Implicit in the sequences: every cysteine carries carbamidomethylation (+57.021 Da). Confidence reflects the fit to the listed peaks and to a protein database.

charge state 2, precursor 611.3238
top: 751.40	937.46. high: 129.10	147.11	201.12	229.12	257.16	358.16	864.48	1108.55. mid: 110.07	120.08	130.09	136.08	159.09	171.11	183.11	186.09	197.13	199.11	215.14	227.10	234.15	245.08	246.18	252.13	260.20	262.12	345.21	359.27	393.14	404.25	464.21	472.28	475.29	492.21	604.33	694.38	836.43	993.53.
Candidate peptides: {"IDEIGGYDVIK": "almost certain, 99%"}
Chemical formula: C55H88N12O19
Error: +3.4 ppm
Share of listed intensity explained: 58%
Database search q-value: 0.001
Protein's organism: Saccharomyces cerevisiae
Neutral mass: 1220.633 Da
Peptide ends: one end was not made by the enzyme
Residues the ladder does not order: G6-D8
Peak identities: y1-H2O = 129.10 | y1-NH3 = 130.09 | immonium Y = 136.08 | y1 = 147.11 | internal IG = 171.11 | a2 = 201.12 | b2 = 229.12 | internal DE = 245.08 | y2 = 260.20 | b3 = 358.16 | y3 = 359.27 | internal GGYD = 393.14 | y6 = 694.38 | y7 = 751.40 | y8 = 864.48 | y9 = 993.53 | y10 = 1108.55

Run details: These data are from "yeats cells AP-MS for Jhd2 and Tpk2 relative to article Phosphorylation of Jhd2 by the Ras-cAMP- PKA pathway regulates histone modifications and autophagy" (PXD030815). Sample source (organism): Saccharomyces cerevisiae. Yeast grown in YPD to OD600 1.0; bead-beater lysis; anti-FLAG or IgG bead pull-down of tagged bait; on-bead reduction, alkylation, trypsin digestion; C18 desalting; nanoLC (PepMap C18, 70 min gradient) on Q Exactive HF, DDA; Proteome Discoverer search with phosphosites. Recorded for this sample: material: affinity-purified protein complexes from cell lysate; medium: YPD rich medium; time: grown to OD600 1.0; extract: anti-FLAG or IgG bead affinity purification, on-bead trypsin digest. Protein digestion was performed with trypsin. Fragmentation by HCD; spectra measured on Q Exactive HF.